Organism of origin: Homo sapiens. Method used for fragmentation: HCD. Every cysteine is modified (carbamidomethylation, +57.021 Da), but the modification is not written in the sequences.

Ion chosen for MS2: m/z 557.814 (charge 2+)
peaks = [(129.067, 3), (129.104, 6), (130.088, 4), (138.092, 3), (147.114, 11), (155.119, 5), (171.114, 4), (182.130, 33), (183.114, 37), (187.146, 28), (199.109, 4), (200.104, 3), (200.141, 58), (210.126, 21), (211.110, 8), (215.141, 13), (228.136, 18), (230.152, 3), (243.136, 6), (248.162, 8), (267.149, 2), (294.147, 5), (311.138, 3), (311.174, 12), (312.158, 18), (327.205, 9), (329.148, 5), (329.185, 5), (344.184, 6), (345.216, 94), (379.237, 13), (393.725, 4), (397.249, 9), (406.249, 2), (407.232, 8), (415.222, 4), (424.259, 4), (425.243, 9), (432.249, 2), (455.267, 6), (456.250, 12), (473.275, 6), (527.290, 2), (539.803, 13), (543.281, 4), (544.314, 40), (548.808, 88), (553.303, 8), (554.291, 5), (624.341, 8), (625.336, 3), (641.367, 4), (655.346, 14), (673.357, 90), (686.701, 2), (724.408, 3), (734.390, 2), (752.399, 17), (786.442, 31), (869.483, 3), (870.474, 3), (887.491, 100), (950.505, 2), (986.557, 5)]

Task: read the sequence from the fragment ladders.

The neutral mass of the precursor (m/z 557.814, 2+) is 1113.613 Da.

Here is the y series, read from the C-terminus and starting from water plus a proton (19.018):
y1 147.114: +128.096 = K
y2 248.162: +101.048 = T
y3 345.216: +97.054 = P
y4 473.275: +128.059 = Q
y5 544.314: +71.039 = A
y6 673.357: +129.043 = E
y7 786.442: +113.085 = L/I
y8 887.491: +101.049 = T
y9 986.557: +99.066 = V
Beyond the last y ion, up to the whole peptide (MH+): 128.06 = Q

In the b series, reading runs from the N-terminus and begins at a proton (1.007):
b2 228.136: +227.129 = a gap, perhaps A + R, or L/I + N, or Q + V
b3 329.185: +101.049 = T

Result: QVTIEAQPTK, 1113.603 Da (calculated). These steps cannot tell L from I.

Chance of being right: 0.99
Peak annotations: y1 +K (147.114), y2 +T (248.162), y3 +P (345.216), y4 +Q (473.275), y5 +A (544.314), y6 +E (673.357), y7 +I (786.442), y7²⁺ (393.725), y8 +T (887.491), y9 +V (986.557), b2 +QV (228.136), b3 +T (329.185), y1-H2O (129.104), y1-NH3 (130.088), y2-H2O (230.152), y3-H2O (327.205), y4-H2O (455.267), y4-NH3 (456.250), y5-NH3 (527.290), y6-H2O (655.346), y8-H2O (869.483), b2-H2O (210.126), b2-NH3 (211.110), b3-H2O (311.174), b3-NH3 (312.158), b4-H2O (424.259), b4-NH3 (425.243), b5-H2O (553.303), b5-NH3 (554.291), b6-H2O (624.341), b7-H2O (752.399), b9-H2O (950.505), a2 (200.141), parent-H2O²⁺ (548.808), int(PT-CO) (171.114), int(TI-CO) (187.146), int(PT) (199.109), int(AQ) (200.104), int(TI) (215.141), int(IE) (243.136), int(EAQ-H2O) (311.138), int(EAQ) (329.148), int(TIE) (344.184), int(TIEA) (415.222)